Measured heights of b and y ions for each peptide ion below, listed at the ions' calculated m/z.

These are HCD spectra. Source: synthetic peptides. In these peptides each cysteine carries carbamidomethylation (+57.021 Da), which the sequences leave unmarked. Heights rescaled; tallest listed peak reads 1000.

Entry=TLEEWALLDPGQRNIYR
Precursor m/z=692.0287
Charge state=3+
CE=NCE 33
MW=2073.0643
# MZ,RA,Annotation
175.119,162,y(1)
215.139,204,b(2)
344.182,41,b(3)
473.224,20,b(4)
502.275,1000,y(8)²⁺
565.309,18,y(4)
616.331,43,y(10)²⁺
672.873,69,y(11)²⁺
708.391,125,y(12)²⁺
801.431,96,y(13)²⁺
865.952,61,y(14)²⁺
930.474,85,y(15)²⁺
1003.543,40,y(8)

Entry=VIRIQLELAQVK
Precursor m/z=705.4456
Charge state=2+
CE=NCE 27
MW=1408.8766
# MZ,RA,Annotation
147.113,553,y(1)
246.181,559,y(2)
445.277,260,y(4)
483.311,239,b(8)²⁺
518.829,319,b(9)²⁺
582.859,169,b(10)²⁺
852.530,401,b(7)
965.614,282,b(8)
1036.651,455,b(9)
1164.710,1000,b(10)
1263.778,418,b(11)

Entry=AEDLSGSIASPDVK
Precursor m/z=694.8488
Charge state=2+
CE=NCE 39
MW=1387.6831
# MZ,RA,Annotation
147.113,127,y(1)
201.087,612,b(2)
246.181,516,y(2)
316.114,1000,b(3)
361.208,78,y(3)
429.198,23,b(4)
458.261,667,y(4)
516.230,12,b(5)
545.293,221,y(5)
616.330,159,y(6)
660.284,5,b(7)
729.414,46,y(7)
816.446,37,y(8)
873.468,96,y(9)
960.500,120,y(10)
1073.584,16,y(11)
1188.611,19,y(12)

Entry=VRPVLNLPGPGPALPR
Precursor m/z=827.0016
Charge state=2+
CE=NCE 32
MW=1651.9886
# MZ,RA,Annotation
175.119,131,y(1)
256.177,774,b(2)
272.172,244,y(2)
385.256,58,y(3)
431.251,29,y(9)²⁺
452.298,42,b(4)
473.795,16,b(9)²⁺
550.832,61,b(11)²⁺
553.346,44,y(5)
565.382,45,b(5)
599.359,41,b(12)²⁺
610.367,20,y(6)
634.877,81,b(13)²⁺
679.425,127,b(6)
691.419,58,b(14)²⁺
699.417,131,y(14)²⁺
707.420,77,y(7)
777.467,80,y(15)²⁺
792.509,300,b(7)
861.494,949,y(9)
889.562,18,b(8)
946.583,142,b(9)
974.578,151,y(10)
1088.621,180,y(11)
1100.657,138,b(11)
1201.705,154,y(12)
1268.747,110,b(13)
1300.774,24,y(13)
1381.831,206,b(14)
1397.826,1000,y(14)

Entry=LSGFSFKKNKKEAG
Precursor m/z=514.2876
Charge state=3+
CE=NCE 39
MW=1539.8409
# MZ,RA,Annotation
147.076,231,y(2)
201.123,719,b(2)
258.145,164,b(3)
276.119,118,y(3)
387.727,27,y(7)²⁺
404.214,737,y(4)
405.213,103,b(4)
451.775,258,y(8)²⁺
525.309,265,y(9)²⁺
532.309,328,y(5)
568.825,702,y(10)²⁺
569.324,518,b(10)²⁺
642.359,323,y(11)²⁺
646.352,331,y(6)
670.870,649,y(12)²⁺
714.386,1000,y(13)²⁺
774.447,592,y(7)
902.542,371,y(8)
1049.610,163,y(9)
1136.642,143,y(10)
1137.641,113,b(10)